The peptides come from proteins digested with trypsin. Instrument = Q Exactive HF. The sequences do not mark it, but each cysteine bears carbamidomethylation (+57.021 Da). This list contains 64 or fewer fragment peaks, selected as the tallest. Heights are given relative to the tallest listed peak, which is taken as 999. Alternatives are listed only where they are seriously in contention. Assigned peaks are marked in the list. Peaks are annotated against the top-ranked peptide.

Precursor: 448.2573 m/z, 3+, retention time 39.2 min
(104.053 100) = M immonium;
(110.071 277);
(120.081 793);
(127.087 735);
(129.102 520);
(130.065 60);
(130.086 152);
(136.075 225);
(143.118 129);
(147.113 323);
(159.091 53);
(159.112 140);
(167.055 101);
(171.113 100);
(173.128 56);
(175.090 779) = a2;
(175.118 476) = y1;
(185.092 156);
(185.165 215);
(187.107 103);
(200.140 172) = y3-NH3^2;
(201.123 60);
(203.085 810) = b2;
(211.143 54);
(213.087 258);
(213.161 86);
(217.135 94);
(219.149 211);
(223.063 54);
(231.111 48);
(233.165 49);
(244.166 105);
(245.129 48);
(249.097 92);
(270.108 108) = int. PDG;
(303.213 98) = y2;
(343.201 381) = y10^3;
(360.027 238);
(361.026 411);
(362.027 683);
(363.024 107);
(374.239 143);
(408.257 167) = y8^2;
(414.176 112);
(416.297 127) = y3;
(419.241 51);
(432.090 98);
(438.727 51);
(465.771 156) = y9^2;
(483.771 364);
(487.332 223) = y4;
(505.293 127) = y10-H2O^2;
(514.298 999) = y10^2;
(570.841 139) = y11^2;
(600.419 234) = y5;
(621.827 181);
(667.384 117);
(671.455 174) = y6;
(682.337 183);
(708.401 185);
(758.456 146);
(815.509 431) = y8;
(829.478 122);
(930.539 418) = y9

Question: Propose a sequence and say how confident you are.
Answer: AMLPDGSALAIKR
Probability: 99%
Also possible: none